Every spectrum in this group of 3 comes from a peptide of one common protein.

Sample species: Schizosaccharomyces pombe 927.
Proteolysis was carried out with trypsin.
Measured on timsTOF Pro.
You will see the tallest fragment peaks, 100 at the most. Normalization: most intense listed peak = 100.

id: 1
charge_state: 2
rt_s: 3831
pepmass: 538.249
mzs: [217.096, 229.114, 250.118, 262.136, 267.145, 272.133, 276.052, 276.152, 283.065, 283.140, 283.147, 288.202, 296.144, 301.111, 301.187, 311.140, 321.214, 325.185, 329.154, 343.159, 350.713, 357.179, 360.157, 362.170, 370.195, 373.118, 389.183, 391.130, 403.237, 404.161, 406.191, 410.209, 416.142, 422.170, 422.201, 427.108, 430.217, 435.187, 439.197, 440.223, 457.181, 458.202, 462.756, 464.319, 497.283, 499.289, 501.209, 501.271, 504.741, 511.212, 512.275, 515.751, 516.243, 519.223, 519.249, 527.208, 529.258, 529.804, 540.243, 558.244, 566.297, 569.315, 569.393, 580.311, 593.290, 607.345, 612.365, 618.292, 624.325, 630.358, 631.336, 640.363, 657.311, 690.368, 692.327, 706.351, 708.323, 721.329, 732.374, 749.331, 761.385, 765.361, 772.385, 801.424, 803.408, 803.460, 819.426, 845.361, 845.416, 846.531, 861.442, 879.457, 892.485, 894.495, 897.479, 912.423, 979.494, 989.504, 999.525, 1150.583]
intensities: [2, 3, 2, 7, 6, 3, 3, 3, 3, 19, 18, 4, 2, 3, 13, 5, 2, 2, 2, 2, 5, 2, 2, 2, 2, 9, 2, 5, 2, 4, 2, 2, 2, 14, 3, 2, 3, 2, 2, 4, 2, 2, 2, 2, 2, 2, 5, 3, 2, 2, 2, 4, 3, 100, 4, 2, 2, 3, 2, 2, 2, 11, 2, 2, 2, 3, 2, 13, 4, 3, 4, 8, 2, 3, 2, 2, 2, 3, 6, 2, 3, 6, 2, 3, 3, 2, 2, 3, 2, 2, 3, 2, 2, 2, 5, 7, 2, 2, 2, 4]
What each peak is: 262.136 -> y_2, 422.170 -> y_3, 519.223 -> y_4, 618.292 -> y_5, 765.361 -> y_6, 912.423 -> y_7, 311.140 -> b_2, 458.202 -> b_3, 404.161 -> y_3-H2O, 501.209 -> y_4-H2O, 283.147 -> a_2, 430.217 -> a_3, 373.118 -> internal-PC[Carbamidomethyl]D
Matches: {"YFFVPC[Carbamidomethyl]DK": 0.99}

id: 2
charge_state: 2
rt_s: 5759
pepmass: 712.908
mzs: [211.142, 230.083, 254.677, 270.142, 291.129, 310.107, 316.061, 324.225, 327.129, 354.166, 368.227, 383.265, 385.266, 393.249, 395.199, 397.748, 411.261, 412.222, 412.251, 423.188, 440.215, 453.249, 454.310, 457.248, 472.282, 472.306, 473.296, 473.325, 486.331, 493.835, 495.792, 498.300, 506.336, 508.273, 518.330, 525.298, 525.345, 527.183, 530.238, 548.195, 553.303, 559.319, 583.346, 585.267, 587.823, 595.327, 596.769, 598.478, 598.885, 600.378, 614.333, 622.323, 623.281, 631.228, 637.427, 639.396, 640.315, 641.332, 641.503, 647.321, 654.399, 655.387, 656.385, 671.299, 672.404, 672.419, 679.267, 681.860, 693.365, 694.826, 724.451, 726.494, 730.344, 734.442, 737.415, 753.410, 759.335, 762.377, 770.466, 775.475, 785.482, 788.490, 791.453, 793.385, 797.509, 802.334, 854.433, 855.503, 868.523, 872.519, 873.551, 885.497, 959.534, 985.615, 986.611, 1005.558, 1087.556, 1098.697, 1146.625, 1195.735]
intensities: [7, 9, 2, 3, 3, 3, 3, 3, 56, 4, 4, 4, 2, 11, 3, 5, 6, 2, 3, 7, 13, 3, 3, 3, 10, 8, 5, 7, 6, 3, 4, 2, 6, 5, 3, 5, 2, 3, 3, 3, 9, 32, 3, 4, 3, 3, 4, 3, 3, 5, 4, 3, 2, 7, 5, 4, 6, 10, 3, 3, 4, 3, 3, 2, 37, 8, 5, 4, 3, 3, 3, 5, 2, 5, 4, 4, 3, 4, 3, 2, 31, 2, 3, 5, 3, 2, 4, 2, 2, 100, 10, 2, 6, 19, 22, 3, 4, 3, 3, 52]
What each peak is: 472.282 -> y_4, 559.319 -> y_5, 672.404 -> y_6, 785.482 -> y_7, 393.249 -> y_7²⁺, 872.519 -> y_8, 985.615 -> y_9, 1098.697 -> y_10, 1195.735 -> y_11, 327.129 -> b_3, 440.215 -> b_4, 553.303 -> b_5, 753.410 -> b_7, 368.227 -> y_3-NH3, 654.399 -> y_6-H2O, 655.387 -> y_6-NH3, 855.503 -> y_8-NH3, 310.107 -> b_3-NH3, 423.188 -> b_4-NH3, 622.323 -> b_6-H2O, 211.142 -> internal-PL, 324.225 -> internal-PLI, 411.261 -> internal-PLIS, 637.427 -> internal-PLISIL, 986.611 -> y_9 M+1
Matches: {"NDPLISILSSPLR": 0.99}

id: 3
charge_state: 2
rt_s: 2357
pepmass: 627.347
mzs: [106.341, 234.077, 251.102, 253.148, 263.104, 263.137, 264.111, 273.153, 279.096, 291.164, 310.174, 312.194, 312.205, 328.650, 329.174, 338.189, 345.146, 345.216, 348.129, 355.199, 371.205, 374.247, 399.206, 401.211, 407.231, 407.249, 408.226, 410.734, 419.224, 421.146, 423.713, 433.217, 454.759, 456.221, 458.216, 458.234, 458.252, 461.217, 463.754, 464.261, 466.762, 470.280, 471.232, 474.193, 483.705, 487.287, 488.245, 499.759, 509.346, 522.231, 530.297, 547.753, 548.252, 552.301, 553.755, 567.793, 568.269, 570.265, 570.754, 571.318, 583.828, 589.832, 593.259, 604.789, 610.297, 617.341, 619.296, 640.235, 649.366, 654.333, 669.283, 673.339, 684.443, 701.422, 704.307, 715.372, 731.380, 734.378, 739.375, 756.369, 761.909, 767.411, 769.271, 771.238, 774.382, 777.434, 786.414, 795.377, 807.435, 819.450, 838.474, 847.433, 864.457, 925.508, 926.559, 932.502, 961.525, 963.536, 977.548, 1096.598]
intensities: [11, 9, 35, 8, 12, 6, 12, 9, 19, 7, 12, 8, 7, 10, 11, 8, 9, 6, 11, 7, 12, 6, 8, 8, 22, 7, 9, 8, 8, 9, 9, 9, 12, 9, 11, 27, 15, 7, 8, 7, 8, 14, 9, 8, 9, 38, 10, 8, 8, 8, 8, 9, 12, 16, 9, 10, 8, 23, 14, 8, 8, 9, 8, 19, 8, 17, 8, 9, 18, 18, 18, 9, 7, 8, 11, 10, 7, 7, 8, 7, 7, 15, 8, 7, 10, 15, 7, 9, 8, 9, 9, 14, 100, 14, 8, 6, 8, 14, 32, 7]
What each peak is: 291.164 -> y_3, 487.287 -> y_5, 701.422 -> y_7, 838.474 -> y_8, 925.508 -> y_9, 583.828 -> y_11²⁺, 654.333 -> b_6, 767.411 -> b_7, 864.457 -> b_8, 963.536 -> b_9, 273.153 -> y_3-H2O, 410.734 -> y_8-H2O²⁺, 847.433 -> b_8-NH3, 312.194 -> internal-TLP
Matches: {"SQLSHTLPVGSK": 0.99}

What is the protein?
Protein rgg8 (rgg8, O14106).

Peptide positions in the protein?
NDPLISILSSPLR (10-22), SQLSHTLPVGSK (191-202), YFFVPCDK (203-210).

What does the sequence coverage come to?
Coverage = 33/234 residues = 14%.